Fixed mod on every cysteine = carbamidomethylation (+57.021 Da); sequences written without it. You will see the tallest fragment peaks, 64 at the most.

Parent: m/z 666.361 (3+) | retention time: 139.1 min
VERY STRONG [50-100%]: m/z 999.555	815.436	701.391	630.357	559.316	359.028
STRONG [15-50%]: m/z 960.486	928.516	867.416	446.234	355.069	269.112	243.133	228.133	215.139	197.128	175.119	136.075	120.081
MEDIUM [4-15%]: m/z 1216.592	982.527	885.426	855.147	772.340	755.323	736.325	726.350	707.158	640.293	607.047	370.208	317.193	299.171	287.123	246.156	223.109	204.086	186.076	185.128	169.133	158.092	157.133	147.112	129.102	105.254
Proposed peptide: EIADQTNLLALNAAIEAAR
Conf.: near certain
Calculated mass: 1996.0589 Da | Explained intensity: 66% | Backbone bonds with an ion: 13 of 18 | Precursor neutral mass: 1996.061 Da
Peak identities:
| m/z | ion |
|---|---|
| 175.119 | y1 |
| 246.156 | y2 |
| 317.193 | y3 |
| 446.234 | y4 |
| 559.316 | y5 |
| 630.357 | y6 |
| 701.391 | y7 |
| 815.436 | y8 |
| 928.516 | y9 |
| 999.555 | y10 |
| 243.133 | b2 |
| 772.340 | b7 |
| 885.426 | b8 |
| 158.092 | y1-NH3 |
| 982.527 | y10-NH3 |
| 640.293 | b6-H2O |
| 755.323 | b7-NH3 |
| 867.416 | b8-H2O |
| 215.139 | a2 |
| 157.133 | internal-IA-CO |
| 185.128 | internal-IA |
| 228.133 | internal-NL |
| 299.171 | internal-ALN |
| 370.208 | internal-ALNA |

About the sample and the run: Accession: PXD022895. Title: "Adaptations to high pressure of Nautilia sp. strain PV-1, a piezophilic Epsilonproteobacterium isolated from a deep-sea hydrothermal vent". Sample from Nautilia sp. PV-1. Recorded for this sample: strain: PV-1; material: cells; genome: NZ_CP026530. Digestion was done with trypsin. Note that the instrument was Q Exactive HF.